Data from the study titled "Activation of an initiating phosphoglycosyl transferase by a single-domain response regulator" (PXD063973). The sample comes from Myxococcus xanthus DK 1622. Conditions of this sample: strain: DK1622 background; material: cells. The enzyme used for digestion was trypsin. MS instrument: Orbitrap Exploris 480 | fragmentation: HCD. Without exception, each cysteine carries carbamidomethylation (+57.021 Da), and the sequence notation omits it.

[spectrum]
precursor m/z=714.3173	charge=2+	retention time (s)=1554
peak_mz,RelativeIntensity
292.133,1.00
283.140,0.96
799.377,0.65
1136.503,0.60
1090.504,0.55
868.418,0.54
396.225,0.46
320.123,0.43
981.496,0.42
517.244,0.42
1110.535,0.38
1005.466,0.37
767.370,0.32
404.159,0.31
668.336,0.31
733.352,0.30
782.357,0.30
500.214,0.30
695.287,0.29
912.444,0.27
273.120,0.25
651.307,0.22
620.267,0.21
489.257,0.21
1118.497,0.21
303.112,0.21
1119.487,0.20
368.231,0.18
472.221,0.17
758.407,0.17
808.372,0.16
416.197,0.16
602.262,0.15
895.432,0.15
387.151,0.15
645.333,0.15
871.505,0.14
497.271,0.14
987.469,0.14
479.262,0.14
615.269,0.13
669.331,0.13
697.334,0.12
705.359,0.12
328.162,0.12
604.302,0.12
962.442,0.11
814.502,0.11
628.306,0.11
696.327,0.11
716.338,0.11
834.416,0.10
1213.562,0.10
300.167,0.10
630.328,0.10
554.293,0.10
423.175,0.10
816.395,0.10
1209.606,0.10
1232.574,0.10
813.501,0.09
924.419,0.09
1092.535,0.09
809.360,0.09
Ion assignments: int(TGN) 273.12 | int(PGQ) 283.14 | y2 292.13 | int(GNM) 303.11 | b3-H2O 320.12 | int(PGQI) 396.23 | int(TGNM) 404.16 | int(GNMI) 416.20 | y3 423.18 | int(PGQIT) 497.27 | int(PGQITG) 554.29 | b6-H2O 602.26 | b6 620.27 | y6 695.29 | a7 705.36 | b7 733.35 | y7 808.37 | b8-H2O 816.40 | b10 1005.47 | y10 1090.50 | b11-H2O 1118.50 | b11-NH3 1119.49 | b11 1136.50 | b12-NH3 1232.57
Matches: {"SSYPGQITGNMIC": "near certain, 99%"}
PTMs: only the fixed ones; Formula: C59H94N16O21S2; Calculated monoisotopic mass: 1426.6221 Da; Precursor mass error: -1.4 ppm; Cleavages seen: 5 of 12; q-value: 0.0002; Source protein: Trypsin (P00761); Position in protein: 158-170; Taxon: Sus scrofa; Observed mass: 1426.620 Da; Termini: one end was not made by the enzyme; Residues whose order the peaks leave open: S1-Y3, P4-Q6, T8-N10, I12-C13